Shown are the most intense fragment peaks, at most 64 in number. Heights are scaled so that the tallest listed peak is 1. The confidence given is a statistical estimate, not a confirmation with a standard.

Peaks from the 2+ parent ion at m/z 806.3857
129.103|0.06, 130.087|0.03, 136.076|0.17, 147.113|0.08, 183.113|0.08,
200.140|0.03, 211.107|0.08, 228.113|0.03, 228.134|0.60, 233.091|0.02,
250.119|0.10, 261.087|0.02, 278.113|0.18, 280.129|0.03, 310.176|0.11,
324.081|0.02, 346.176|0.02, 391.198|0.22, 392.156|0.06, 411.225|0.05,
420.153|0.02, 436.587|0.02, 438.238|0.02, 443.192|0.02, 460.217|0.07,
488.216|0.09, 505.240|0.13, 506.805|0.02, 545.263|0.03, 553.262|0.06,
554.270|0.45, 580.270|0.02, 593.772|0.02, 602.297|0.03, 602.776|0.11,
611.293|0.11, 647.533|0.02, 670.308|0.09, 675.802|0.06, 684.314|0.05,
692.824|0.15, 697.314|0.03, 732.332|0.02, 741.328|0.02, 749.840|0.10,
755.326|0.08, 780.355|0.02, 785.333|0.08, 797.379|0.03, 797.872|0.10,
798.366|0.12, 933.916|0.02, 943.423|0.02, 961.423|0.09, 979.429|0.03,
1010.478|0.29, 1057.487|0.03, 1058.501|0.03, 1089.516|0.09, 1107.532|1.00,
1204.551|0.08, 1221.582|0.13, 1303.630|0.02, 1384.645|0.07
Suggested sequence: LNYNPPKDDGSTYK (confidence 0.99)
Modifications: none; Molecular formula: C71H106N18O25; Theoretical neutral mass: 1610.7577 Da; Bond coverage: 11 of 13; Residues whose order the peaks leave open: P6-K7, G10-S11
Assignments:
129.103|0.06 = y1-H2O, 130.087|0.03 = y1-NH3, 136.076|0.17 = Y immonium, 147.113|0.08 = y1, 183.113|0.08 = unassigned,
200.140|0.03 = a2, 211.107|0.08 = b2-NH3, 228.113|0.03 = unassigned, 228.134|0.60 = b2, 233.091|0.02 = unassigned,
250.119|0.10 = internal NY-CO, 261.087|0.02 = unassigned, 278.113|0.18 = internal NY, 280.129|0.03 = unassigned, 310.176|0.11 = y2,
324.081|0.02 = unassigned, 346.176|0.02 = unassigned, 391.198|0.22 = b3, 392.156|0.06 = internal NYN, 411.225|0.05 = y3,
420.153|0.02 = unassigned, 436.587|0.02 = unassigned, 438.238|0.02 = internal PPKD, 443.192|0.02 = unassigned, 460.217|0.07 = unassigned,
488.216|0.09 = b4-NH3, 505.240|0.13 = b4, 506.805|0.02 = unassigned, 545.263|0.03 = y10-H2O^2, 553.262|0.06 = internal PPKDD,
554.270|0.45 = y10^2, 580.270|0.02 = unassigned, 593.772|0.02 = unassigned, 602.297|0.03 = b5, 602.776|0.11 = y11-NH3^2,
611.293|0.11 = y11^2, 647.533|0.02 = unassigned, 670.308|0.09 = y6, 675.802|0.06 = unassigned, 684.314|0.05 = y12-NH3^2,
692.824|0.15 = y12^2, 697.314|0.03 = unassigned, 732.332|0.02 = unassigned, 741.328|0.02 = y13-NH3^2, 749.840|0.10 = y13^2,
755.326|0.08 = unassigned, 780.355|0.02 = unassigned, 785.333|0.08 = y7, 797.379|0.03 = precursor-H2O^2, 797.872|0.10 = precursor-NH3^2,
798.366|0.12 = unassigned, 933.916|0.02 = unassigned, 943.423|0.02 = unassigned, 961.423|0.09 = unassigned, 979.429|0.03 = unassigned,
1010.478|0.29 = y9, 1057.487|0.03 = b9, 1058.501|0.03 = unassigned, 1089.516|0.09 = y10-H2O, 1107.532|1.00 = y10,
1204.551|0.08 = y11-NH3, 1221.582|0.13 = y11, 1303.630|0.02 = unassigned, 1384.645|0.07 = y12

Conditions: Origin (species): Homo sapiens. The protein sample was treated with trypsin for digestion. Fragmentation used: HCD.